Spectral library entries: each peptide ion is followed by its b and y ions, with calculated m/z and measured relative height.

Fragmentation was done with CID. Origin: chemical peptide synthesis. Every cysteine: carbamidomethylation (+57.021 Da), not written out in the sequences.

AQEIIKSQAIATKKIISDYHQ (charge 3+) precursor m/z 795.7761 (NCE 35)
> 224.103 1 = y3++
> 284.135 6 = y2+
> 329.146 6 = b3+
> 342.208 1 = b6++
> 438.217 1 = y7++
> 442.230 7 = b4+
> 447.199 22 = y3+
> 485.272 1 = b9++
> 502.264 4 = y8++
> 555.314 5 = b5+
> 562.226 3 = y4+
> 566.311 2 = y9++
> 577.332 1 = b11++
> 616.835 3 = y10++
> 627.856 4 = b12++
> 649.258 12 = y5+
> 652.354 2 = y11++
> 683.409 3 = b6+
> 691.904 2 = b13++
> 708.896 5 = y12++
> 744.414 4 = y13++
> 755.951 12 = b14++
> 762.342 32 = y6+
> 770.441 4 = b7+
> 808.444 1 = y14++
> 812.493 9 = b15++
> 851.960 19 = y15++
> 869.035 16 = b16++
> 875.426 17 = y7+
> 898.499 3 = b8+
> 912.551 5 = b17++
> 916.007 23 = y16++
> 970.065 100 = b18++
> 972.549 29 = y17++
> 1003.521 16 = y8+
> 1029.091 14 = y18++
> 1051.596 17 = b19++
> 1082.620 6 = b10+
> 1093.613 22 = y19++
> 1120.126 20 = b20++
> 1131.616 3 = y9+
> 1153.658 4 = b11+
> 1157.642 2 = y20++
> 1232.663 2 = y10+
> 1254.705 4 = b12+
> 1303.700 2 = y11+
> 1382.800 4 = b13+
> 1416.785 1 = y12+
> 1487.822 1 = y13+
> 1510.895 1 = b14+
> 1615.880 1 = y14+
> 1623.979 1 = b15+
> 1702.912 1 = y15+
> 1944.091 1 = y17+

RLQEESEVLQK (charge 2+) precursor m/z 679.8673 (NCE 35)
> 270.192 2 = b2+
> 275.171 11 = y2+
> 328.672 1 = b5++
> 352.203 1 = y6++
> 372.188 1 = b6++
> 388.255 19 = y3+
> 398.251 5 = b3+
> 436.709 3 = b7++
> 486.243 7 = b8++
> 487.324 28 = y4+
> 527.294 14 = b4+
> 542.785 2 = b9++
> 545.275 1 = y9++
> 601.817 1 = y10++
> 606.815 1 = b10++
> 616.366 3 = y5+
> 656.336 19 = b5+
> 703.398 11 = y6+
> 743.368 7 = b6+
> 832.441 8 = y7+
> 872.411 93 = b7+
> 961.484 2 = y8+
> 971.479 98 = b8+
> 1084.563 100 = b9+
> 1089.542 1 = y9+
> 1202.626 3 = y10+
> 1212.622 52 = b10+

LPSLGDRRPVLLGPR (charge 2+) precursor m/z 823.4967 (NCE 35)
> 272.172 1 = y2+
> 298.176 1 = b3+
> 329.193 2 = y3+
> 370.208 1 = b7++
> 376.245 1 = y7++
> 411.260 1 = b4+
> 442.277 3 = y4+
> 448.259 1 = b8++
> 454.295 6 = y8++
> 468.282 2 = b5+
> 496.785 1 = b9++
> 532.346 86 = y9++
> 546.320 1 = b10++
> 555.361 4 = y5+
> 583.309 11 = b6+
> 618.370 1 = y11++
> 654.430 3 = y6+
> 659.404 3 = b12++
> 674.912 1 = y12++
> 718.428 15 = y13++
> 736.441 100 = b14++
> 739.410 8 = b7+
> 751.482 17 = y7+
> 895.511 6 = b8+
> 907.584 9 = y8+
> 992.564 1 = b9+
> 1063.685 10 = y9+
> 1091.632 1 = b10+
> 1178.712 1 = y10+
> 1204.716 1 = b11+
> 1235.733 1 = y11+
> 1317.800 3 = b12+
> 1348.817 1 = y12+
> 1374.822 1 = b13+
> 1435.849 1 = y13+
> 1471.874 3 = b14+

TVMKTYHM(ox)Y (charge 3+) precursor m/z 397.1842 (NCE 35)
> 182.081 22 = y1+
> 201.123 11 = b2+
> 233.591 1 = y3++
> 315.123 3 = y4++
> 329.117 2 = y2+
> 332.164 1 = b3+
> 365.647 5 = y5++
> 429.694 2 = y6++
> 431.218 3 = b7++
> 460.259 1 = b4+
> 466.175 2 = y3+
> 495.215 100 = y7++
> 504.736 20 = b8++
> 544.749 14 = y8++
> 561.307 1 = b5+
> 629.239 1 = y4+
> 730.286 3 = y5+
> 858.381 1 = y6+
> 989.422 1 = y7+

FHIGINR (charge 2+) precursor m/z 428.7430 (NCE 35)
> 175.119 1 = y1+
> 228.124 1 = b4++
> 230.137 1 = y4++
> 285.135 82 = b2+
> 289.162 2 = y2+
> 341.687 1 = b6++
> 355.209 28 = y6++
> 398.219 37 = b3+
> 402.246 4 = y3+
> 455.240 1 = b4+
> 459.267 53 = y4+
> 568.324 2 = b5+
> 572.352 100 = y5+
> 682.367 1 = b6+
> 709.410 1 = y6+

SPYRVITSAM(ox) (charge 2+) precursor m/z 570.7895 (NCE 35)
> 166.053 12 = y1+
> 185.092 1 = b2+
> 237.090 19 = y2+
> 302.166 1 = b5++
> 324.122 20 = y3+
> 348.155 1 = b3+
> 358.708 1 = b6++
> 397.215 1 = y7++
> 409.232 1 = b7++
> 425.170 58 = y4+
> 452.748 2 = b8++
> 488.267 9 = b9++
> 504.257 8 = b4+
> 527.273 4 = y9++
> 538.254 13 = y5+
> 603.325 11 = b5+
> 637.323 4 = y6+
> 716.409 100 = b6+
> 793.424 3 = y7+
> 817.457 50 = b7+
> 904.489 22 = b8+
> 956.487 3 = y8+
> 975.526 57 = b9+
> 1053.540 1 = y9+

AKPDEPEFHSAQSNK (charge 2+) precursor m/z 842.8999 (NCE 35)
> 261.156 1 = y2+
> 348.188 2 = y3+
> 412.219 3 = b4+
> 457.716 1 = b8++
> 459.725 1 = y8++
> 476.246 1 = y4+
> 524.246 2 = y9++
> 541.262 3 = b5+
> 547.283 2 = y5+
> 569.762 1 = b10++
> 572.773 2 = y10++
> 634.315 7 = y6+
> 637.294 11 = y11++
> 638.314 1 = b6+
> 669.310 1 = b12++
> 694.807 2 = y12++
> 743.334 100 = y13++
> 767.357 2 = b7+
> 769.847 6 = b14++
> 771.374 7 = y7+
> 807.381 2 = y14++
> 914.425 3 = b8+
> 918.443 4 = y8+
> 1047.485 2 = y9+
> 1051.484 4 = b9+
> 1138.516 3 = b10+
> 1144.538 26 = y10+
> 1209.553 1 = b11+
> 1273.581 10 = y11+
> 1337.612 2 = b12+
> 1388.608 2 = y12+
> 1424.644 1 = b13+
> 1485.661 7 = y13+

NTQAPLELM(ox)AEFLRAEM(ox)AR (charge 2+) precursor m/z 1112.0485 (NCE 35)
> 393.191 13 = y3+
> 415.194 14 = b4+
> 512.246 5 = b5+
> 522.234 19 = y4+
> 569.787 1 = y9++
> 593.271 20 = y5+
> 605.306 5 = y10++
> 625.330 11 = b6+
> 735.366 66 = y12++
> 749.372 36 = y6+
> 754.373 20 = b7+
> 799.887 12 = y13++
> 815.917 22 = b14++
> 851.435 31 = b15++
> 856.429 16 = y14++
> 862.456 18 = y7+
> 867.457 79 = b8+
> 904.955 51 = y15++
> 940.474 25 = y16++
> 989.474 36 = b17++
> 1004.503 54 = y17++
> 1009.525 56 = y8+
> 1014.492 27 = b9+
> 1055.027 100 = y18++
> 1085.530 63 = b10+
> 1209.604 29 = y10+
> 1214.572 20 = b11+
> 1356.640 16 = y11+
> 1361.641 13 = b12+
> 1469.724 31 = y12+
> 1474.725 57 = b13+
> 1630.826 24 = b14+
> 1701.863 9 = b15+
> 1711.851 3 = y14+
> 1830.906 45 = b16+
> 1977.941 2 = b17+

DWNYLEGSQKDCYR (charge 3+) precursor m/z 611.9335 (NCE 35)
> 175.119 1 = y1+
> 249.610 1 = y3++
> 302.114 12 = b2+
> 307.124 1 = y4++
> 338.182 1 = y2+
> 371.171 1 = y5++
> 416.156 4 = b3+
> 435.200 1 = y6++
> 478.716 3 = y7++
> 498.213 3 = y3+
> 507.227 11 = y8++
> 571.748 9 = y9++
> 579.220 7 = b4+
> 613.240 1 = y4+
> 628.290 32 = y10++
> 692.304 2 = b5+
> 709.822 32 = y11++
> 741.335 1 = y5+
> 748.809 1 = b12++
> 766.844 100 = y12++
> 821.346 2 = b6+
> 859.883 1 = y13++
> 869.393 1 = y6+
> 878.368 1 = b7+
> 956.425 1 = y7+
> 965.400 1 = b8+
> 1013.447 1 = y8+
> 1093.458 1 = b9+
> 1142.490 1 = y9+
> 1221.553 1 = b10+

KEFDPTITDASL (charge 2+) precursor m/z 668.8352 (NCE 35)
> 219.134 12 = y2+
> 258.145 1 = b2+
> 290.171 4 = y3+
> 405.198 11 = y4+
> 405.213 11 = b3+
> 416.216 1 = b7++
> 466.740 1 = b8++
> 506.246 44 = y5+
> 520.240 38 = b4+
> 524.253 4 = b9++
> 559.772 24 = b10++
> 603.288 100 = b11++
> 617.293 1 = b5+
> 619.330 6 = y6+
> 718.341 7 = b6+
> 720.377 1 = y7+
> 817.430 29 = y8+
> 831.425 73 = b7+
> 932.457 19 = y9+
> 932.472 19 = b8+
> 1047.499 8 = b9+
> 1079.526 1 = y10+
> 1118.536 31 = b10+
> 1205.568 6 = b11+

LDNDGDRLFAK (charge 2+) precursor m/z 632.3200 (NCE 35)
> 218.150 6 = y2+
> 229.118 3 = b2+
> 317.705 1 = y5++
> 343.161 2 = b3+
> 365.218 5 = y3+
> 375.219 1 = y6++
> 393.672 1 = b7++
> 403.730 22 = y7++
> 450.215 1 = b8++
> 458.188 14 = b4+
> 461.243 2 = y8++
> 478.302 5 = y4+
> 515.210 1 = b5+
> 518.265 100 = y9++
> 523.749 2 = b9++
> 559.267 2 = b10++
> 575.778 22 = y10++
> 634.404 1 = y5+
> 749.430 2 = y6+
> 786.338 5 = b7+
> 806.452 35 = y7+
> 899.422 8 = b8+
> 921.479 4 = y8+
> 1035.522 5 = y9+
> 1046.490 19 = b9+
> 1117.527 25 = b10+
> 1150.549 2 = y10+

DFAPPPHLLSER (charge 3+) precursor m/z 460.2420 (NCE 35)
> 175.119 1 = y1+
> 196.100 1 = y3++
> 252.642 1 = y4++
> 263.103 18 = b2+
> 304.162 1 = y2+
> 309.184 1 = y5++
> 334.140 15 = b3+
> 381.682 1 = b7++
> 391.194 1 = y3+
> 426.240 1 = y7++
> 431.193 1 = b4+
> 438.224 1 = b8++
> 474.767 4 = y8++
> 494.766 1 = b9++
> 504.278 1 = y4+
> 523.293 100 = y9++
> 538.282 1 = b10++
> 558.812 75 = y10++
> 602.803 1 = b11++
> 617.362 1 = y5+
> 625.298 1 = b6+
> 632.346 1 = y11++
> 754.421 1 = y6+
> 762.357 1 = b7+
> 851.473 1 = y7+
> 948.526 1 = y8+

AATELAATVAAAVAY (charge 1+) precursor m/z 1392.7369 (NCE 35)
> 423.224 1 = y4+
> 494.261 1 = y5+
> 557.293 1 = b6+
> 565.298 1 = y6+
> 628.330 2 = b7+
> 664.366 1 = y7+
> 729.378 1 = b8+
> 765.414 1 = y8+
> 828.446 4 = b9+
> 836.451 1 = y9+
> 899.483 7 = b10+
> 907.488 1 = y10+
> 970.520 16 = b11+
> 1020.572 1 = y11+
> 1041.557 39 = b12+
> 1140.626 80 = b13+
> 1149.615 1 = y12+
> 1211.663 100 = b14+
> 1250.663 1 = y13+
> 1321.700 1 = y14+